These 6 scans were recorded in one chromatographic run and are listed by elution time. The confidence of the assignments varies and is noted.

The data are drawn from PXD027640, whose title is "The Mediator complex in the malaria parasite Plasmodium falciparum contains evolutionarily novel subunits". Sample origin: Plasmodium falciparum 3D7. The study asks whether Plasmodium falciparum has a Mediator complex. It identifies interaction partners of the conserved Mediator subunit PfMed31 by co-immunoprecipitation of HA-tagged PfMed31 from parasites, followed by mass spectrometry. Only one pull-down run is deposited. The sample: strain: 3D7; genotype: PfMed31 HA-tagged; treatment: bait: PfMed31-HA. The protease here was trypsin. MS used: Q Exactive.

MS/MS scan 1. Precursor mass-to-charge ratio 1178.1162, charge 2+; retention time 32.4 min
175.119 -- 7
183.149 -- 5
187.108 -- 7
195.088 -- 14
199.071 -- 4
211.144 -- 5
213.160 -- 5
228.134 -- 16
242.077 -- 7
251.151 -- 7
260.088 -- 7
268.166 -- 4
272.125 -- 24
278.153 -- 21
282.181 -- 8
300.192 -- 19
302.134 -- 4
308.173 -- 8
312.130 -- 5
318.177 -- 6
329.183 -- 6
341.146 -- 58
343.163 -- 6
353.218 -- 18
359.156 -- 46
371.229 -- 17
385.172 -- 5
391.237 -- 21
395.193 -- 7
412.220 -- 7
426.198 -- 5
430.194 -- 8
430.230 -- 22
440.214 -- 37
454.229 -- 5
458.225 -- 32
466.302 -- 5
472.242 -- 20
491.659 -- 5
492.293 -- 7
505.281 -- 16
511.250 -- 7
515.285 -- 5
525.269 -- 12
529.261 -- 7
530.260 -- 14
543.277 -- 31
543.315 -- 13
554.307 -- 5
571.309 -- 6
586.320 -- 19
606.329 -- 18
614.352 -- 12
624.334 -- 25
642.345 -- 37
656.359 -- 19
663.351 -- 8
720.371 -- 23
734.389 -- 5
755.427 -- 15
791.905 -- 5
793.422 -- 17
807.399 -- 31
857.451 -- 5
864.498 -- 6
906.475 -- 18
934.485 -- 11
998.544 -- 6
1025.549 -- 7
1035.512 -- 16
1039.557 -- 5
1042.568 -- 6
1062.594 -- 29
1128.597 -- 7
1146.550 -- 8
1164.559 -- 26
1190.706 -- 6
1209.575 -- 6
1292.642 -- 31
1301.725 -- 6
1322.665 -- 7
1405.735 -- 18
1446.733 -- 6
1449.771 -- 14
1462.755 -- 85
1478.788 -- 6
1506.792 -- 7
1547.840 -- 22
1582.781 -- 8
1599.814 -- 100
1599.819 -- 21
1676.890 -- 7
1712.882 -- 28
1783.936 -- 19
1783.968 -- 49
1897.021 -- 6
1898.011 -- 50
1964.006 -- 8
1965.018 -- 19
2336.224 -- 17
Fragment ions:
187.108 internal SV
195.088 internal HG
213.160 internal VI
228.134 internal NL
242.077 internal GDS-18
251.151 internal IH
260.088 internal GDS
272.125 b3
278.153 y2
282.181 internal SVI-18
300.192 internal SVI
302.134 internal DSV
308.173 internal IHG
329.183 internal TNL
341.146 b4-18
353.218 internal IKE-18
359.156 b4
371.229 internal IKE
391.237 y3
430.230 a5
440.214 b5-18
458.225 b5
505.281 y4
543.315 a6
571.309 b6
606.329 y5
614.352 a7
624.334 b7-18
642.345 b7
663.351 y6
720.371 y7
755.427 b8
791.905 y15-17^2
807.399 y8
906.475 y9
998.544 y19^2
1035.512 y10
1062.594 b11
1146.550 y11-18
1164.559 y11
1292.642 y12
1301.725 b13-18
1405.735 y13
1462.755 y14
1547.840 b15
1582.781 y15-17
1599.814 y15
1783.936 y17
1897.021 y18
1898.011 y18 13C
1964.006 b20
1965.018 b20 13C
Plausible peptides:
#1 VGDSVIAIHGIKEEVSGGTNLMK via the M+1 peak (90%)
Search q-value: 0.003; Observed mass: 2354.218 Da (M+1 peak); Order not fixed by the main ion series: V1-D3, M22-K23

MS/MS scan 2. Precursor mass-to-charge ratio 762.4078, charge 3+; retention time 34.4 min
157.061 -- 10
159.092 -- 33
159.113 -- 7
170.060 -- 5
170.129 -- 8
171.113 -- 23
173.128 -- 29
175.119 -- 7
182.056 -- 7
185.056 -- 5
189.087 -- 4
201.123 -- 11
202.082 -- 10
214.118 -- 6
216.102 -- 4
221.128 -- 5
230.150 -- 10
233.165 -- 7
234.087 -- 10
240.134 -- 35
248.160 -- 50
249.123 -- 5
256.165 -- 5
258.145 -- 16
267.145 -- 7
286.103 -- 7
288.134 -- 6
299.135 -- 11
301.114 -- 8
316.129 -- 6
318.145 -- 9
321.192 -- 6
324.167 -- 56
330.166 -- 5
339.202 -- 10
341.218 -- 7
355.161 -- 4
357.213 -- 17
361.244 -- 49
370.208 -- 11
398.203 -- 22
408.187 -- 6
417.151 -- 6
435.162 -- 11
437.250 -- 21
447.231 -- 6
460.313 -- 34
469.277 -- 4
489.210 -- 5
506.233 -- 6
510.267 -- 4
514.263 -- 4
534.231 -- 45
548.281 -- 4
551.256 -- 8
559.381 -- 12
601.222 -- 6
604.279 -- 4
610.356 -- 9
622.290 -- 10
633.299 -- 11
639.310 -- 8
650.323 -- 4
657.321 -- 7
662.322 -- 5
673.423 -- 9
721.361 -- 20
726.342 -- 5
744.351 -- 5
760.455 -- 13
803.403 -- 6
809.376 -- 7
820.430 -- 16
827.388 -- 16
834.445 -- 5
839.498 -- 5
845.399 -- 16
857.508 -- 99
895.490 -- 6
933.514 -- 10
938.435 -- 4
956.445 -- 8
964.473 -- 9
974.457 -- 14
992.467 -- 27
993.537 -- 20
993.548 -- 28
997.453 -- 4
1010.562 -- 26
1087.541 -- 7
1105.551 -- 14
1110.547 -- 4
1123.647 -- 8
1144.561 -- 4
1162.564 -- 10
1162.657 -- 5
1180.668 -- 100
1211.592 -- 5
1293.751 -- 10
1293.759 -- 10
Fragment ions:
171.113 internal IG
189.087 internal ST
202.082 internal SN
214.118 internal VN
221.128 internal TF-28
230.150 a2
240.134 b2-18
248.160 y2
249.123 internal TF
258.145 b2
267.145 internal IH(ox)
299.135 internal PSN
301.114 internal NGE
324.167 internal GIH(ox)
339.202 b3-18
357.213 b3
361.244 y3
398.203 internal PSNV
437.250 internal IGIH(ox)
460.313 y4
510.267 b5-18
559.381 y5
610.356 internal PSNVVL
639.310 b6-18
657.321 b6
673.423 y6
726.342 b7-18
744.351 b7
760.455 y7
827.388 b8-18
839.498 y8-18
845.399 b8
857.508 y8
964.473 a9
974.457 b9-18
992.467 b9
993.537 y9-17
1010.562 y9
1087.541 b10-18
1105.551 b10
1123.647 y10
1144.561 b11-18
1162.564 b11
1162.657 y11-18
1180.668 y11
1293.751 y12
Plausible peptides:
#1 EKVNGESTFIGIH(ox)PSNVVLTK (75%)
Observed mass: 2284.202 Da

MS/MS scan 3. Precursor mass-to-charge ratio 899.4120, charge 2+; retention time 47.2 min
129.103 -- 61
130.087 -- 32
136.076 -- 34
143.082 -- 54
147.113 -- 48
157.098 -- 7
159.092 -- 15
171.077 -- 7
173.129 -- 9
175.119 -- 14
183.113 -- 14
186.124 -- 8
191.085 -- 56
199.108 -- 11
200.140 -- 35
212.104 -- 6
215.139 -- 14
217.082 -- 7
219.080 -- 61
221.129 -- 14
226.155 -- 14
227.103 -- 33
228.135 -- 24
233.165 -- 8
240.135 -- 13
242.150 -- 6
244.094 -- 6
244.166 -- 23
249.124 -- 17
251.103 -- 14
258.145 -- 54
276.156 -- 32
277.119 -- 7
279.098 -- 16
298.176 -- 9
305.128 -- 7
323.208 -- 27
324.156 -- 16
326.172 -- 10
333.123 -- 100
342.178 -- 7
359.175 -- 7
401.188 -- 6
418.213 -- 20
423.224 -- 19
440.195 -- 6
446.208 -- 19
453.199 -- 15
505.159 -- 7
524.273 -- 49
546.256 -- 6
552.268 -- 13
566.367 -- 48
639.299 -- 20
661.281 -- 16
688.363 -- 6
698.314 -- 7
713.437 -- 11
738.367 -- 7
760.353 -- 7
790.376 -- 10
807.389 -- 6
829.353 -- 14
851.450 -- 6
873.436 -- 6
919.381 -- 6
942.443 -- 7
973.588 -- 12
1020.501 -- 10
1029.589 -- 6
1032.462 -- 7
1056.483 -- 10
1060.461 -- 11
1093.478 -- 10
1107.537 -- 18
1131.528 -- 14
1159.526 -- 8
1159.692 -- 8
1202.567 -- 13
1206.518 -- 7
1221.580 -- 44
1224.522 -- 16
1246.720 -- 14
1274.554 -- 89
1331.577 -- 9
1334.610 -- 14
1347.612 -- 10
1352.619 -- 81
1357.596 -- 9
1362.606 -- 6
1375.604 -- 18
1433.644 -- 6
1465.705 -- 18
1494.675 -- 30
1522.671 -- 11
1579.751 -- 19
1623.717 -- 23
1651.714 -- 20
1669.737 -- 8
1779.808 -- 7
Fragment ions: -
Plausible peptides: unidentified
Observed mass: 1796.809 Da

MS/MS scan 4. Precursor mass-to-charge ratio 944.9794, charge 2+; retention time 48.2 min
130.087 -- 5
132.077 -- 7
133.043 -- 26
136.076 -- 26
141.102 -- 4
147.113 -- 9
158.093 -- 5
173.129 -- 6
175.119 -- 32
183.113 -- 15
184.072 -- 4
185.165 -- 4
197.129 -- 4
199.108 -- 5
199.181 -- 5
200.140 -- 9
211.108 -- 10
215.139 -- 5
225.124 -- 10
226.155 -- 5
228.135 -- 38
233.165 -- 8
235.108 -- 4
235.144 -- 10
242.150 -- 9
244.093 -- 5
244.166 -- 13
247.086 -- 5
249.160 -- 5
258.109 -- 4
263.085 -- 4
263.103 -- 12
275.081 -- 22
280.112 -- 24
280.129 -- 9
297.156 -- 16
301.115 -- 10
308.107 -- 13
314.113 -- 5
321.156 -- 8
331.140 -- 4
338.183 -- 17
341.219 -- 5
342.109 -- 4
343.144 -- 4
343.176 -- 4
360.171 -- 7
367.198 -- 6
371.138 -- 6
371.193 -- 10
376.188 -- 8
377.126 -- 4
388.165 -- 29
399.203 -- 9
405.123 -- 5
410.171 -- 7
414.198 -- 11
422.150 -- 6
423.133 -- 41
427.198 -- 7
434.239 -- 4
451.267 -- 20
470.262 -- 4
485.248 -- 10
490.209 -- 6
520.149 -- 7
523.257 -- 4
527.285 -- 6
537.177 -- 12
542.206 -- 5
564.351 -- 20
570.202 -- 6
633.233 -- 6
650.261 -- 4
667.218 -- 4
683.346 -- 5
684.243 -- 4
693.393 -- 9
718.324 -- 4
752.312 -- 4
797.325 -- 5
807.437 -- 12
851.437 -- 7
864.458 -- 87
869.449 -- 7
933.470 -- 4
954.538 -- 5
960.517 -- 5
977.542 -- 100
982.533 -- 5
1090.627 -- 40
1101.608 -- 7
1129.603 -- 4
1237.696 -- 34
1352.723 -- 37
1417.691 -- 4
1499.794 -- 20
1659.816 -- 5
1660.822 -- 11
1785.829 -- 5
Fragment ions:
133.043 Imm-C(cam)
136.076 Imm-Y
158.093 y1-17
175.119 y1
200.140 a2
211.108 b2-17
228.135 b2
235.108 internal FD-28
244.093 internal NE
247.086 internal NC(cam)-28
263.103 internal FD
275.081 internal NC(cam)
280.112 internal C(cam)F-28
301.115 internal GNE
308.107 internal C(cam)F
321.156 y2-17
338.183 y2
360.171 a3
371.138 b3-17
376.188 internal DFI
388.165 b3
410.171 internal FDF
414.198 internal LGNE
422.150 internal NC(cam)F
423.133 internal C(cam)FD
434.239 y3-17
451.267 y3
470.262 internal NEIL
523.257 internal FDFI
537.177 internal NC(cam)FD
564.351 y4
570.202 internal C(cam)FDF
633.233 b5-17
650.261 b5
693.393 y5
797.325 b6
807.437 y6
864.458 y7
960.517 y8-17
977.542 y8
1090.627 y9
1237.696 y10
1352.723 y11
1499.794 y12
1659.816 y13
1660.822 y13 13C
Plausible peptides:
#1 LNC(cam)FDFILGNEILYR via the M+2 peak (99%)
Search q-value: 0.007; Observed mass: 1887.944 Da (M+2 peak); Order not fixed by the main ion series: L1-N2

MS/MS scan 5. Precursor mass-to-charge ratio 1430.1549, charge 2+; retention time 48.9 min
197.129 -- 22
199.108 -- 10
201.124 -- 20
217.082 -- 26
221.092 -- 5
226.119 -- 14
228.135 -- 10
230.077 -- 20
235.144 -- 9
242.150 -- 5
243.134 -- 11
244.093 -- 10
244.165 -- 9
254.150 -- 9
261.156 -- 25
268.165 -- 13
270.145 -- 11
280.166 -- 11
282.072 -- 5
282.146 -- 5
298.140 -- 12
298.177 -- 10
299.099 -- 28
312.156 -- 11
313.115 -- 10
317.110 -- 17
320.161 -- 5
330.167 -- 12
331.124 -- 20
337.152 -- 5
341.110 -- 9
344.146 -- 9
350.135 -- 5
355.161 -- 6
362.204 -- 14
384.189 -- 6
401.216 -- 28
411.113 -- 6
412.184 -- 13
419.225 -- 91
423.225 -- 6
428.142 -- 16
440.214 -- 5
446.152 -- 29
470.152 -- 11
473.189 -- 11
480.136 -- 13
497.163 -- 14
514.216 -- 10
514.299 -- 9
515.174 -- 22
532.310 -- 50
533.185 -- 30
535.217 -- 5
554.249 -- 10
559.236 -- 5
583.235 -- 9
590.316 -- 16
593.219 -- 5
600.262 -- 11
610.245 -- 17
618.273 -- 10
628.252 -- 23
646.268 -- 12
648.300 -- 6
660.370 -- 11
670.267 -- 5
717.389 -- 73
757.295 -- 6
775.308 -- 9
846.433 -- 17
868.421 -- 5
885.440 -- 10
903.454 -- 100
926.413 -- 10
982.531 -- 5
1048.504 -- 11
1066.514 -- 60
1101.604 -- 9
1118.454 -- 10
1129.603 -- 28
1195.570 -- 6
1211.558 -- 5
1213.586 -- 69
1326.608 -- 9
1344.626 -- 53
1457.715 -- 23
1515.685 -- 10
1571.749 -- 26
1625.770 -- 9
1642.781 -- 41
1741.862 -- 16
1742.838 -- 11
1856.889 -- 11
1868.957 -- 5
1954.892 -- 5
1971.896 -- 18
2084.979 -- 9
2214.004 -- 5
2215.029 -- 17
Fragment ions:
201.124 internal SI
217.082 b2
221.092 internal YG
228.135 internal NL
230.077 internal ND
242.150 internal QI
243.134 internal IE
244.093 internal EN
261.156 y2
299.099 internal NDS-18
312.156 internal SIE-18
313.115 b3-18
317.110 internal NDS
330.167 internal SIE
331.124 b3
344.146 internal LDD
350.135 internal YGE
362.204 y3
401.216 y4-18
419.225 y4
428.142 b4-18
446.152 b4
473.189 internal ELDD
514.299 y5-18
515.174 b5-18
532.310 y5
533.185 b5
618.273 a6
628.252 b6-18
646.268 b6
660.370 y6
717.389 y7
757.295 b7-18
775.308 b7
846.433 y8
885.440 y9-18
903.454 y9
1048.504 y10-18
1066.514 y10
1118.454 b10
1195.570 y11-18
1213.586 y11
1326.608 y12-18
1344.626 y12
1457.715 y13
1515.685 b14
1571.749 y14
1625.770 y15-17
1642.781 y15
1741.862 y16
1856.889 y17
1954.892 y18-17
Plausible peptides:
#1 SENDSIELDDVANLMFYGEGQIGTNK (99%)
Error: +1.3 ppm; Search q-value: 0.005; Observed mass: 2858.295 Da; Termini: one end was not made by the enzyme; Order not fixed by the main ion series: S1-E2, L8-D9, N25-K26

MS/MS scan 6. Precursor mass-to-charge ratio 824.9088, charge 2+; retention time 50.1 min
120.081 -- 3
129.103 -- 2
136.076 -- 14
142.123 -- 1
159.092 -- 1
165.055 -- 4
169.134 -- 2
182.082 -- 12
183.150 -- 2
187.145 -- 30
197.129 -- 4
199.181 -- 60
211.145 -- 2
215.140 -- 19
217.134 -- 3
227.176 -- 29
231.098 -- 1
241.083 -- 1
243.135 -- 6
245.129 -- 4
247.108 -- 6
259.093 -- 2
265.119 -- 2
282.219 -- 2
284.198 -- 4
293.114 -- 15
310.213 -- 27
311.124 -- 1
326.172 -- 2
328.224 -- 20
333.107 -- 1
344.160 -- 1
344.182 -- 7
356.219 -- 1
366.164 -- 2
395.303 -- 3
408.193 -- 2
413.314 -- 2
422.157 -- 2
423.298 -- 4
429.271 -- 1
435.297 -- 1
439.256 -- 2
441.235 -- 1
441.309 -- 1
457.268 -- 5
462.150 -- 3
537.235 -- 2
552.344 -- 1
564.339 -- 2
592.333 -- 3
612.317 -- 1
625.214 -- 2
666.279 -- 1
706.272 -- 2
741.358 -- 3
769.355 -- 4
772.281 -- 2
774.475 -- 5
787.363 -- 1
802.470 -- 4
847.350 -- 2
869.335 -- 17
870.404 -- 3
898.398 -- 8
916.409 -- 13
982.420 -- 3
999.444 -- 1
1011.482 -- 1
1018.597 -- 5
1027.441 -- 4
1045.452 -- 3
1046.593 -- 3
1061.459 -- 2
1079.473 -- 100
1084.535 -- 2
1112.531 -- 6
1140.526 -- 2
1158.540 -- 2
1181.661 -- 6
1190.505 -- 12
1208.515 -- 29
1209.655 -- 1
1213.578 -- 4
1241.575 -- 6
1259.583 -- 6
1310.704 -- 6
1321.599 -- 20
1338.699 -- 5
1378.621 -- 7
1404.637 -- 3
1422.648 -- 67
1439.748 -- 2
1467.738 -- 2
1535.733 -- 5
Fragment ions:
120.081 Imm-F
136.076 Imm-Y
182.082 y1
183.150 internal PL-28
187.145 internal IT-28
197.129 internal IT-18
199.181 a2
211.145 internal PL
215.140 internal IT
217.134 internal PF-28
227.176 b2
243.135 internal IE
245.129 internal PF
293.114 y2-18
310.213 b3-18
311.124 y2
326.172 internal TIE-18
328.224 b3
344.182 internal TIE
408.193 internal PFY
413.314 a4
423.298 b4-18
441.235 internal TIEP
441.309 b4
457.268 internal ITIE
462.150 y3
552.344 b5-18
625.214 y4
769.355 internal PLPFYE(na)
772.281 y5
869.335 y6
982.420 y7
1061.459 y8-18
1079.473 y8
1190.505 y9-18
1208.515 y9
1310.704 a11
1321.599 y10
1338.699 b11
1404.637 y11-18
1422.648 y11
1439.748 a12
1467.738 b12
1535.733 y12
Plausible peptides:
#1 IITIEPLPFYEEY with a sodium ion in place of a proton (+21.982 Da); the site is not settled (90%)
Observed mass: 1647.803 Da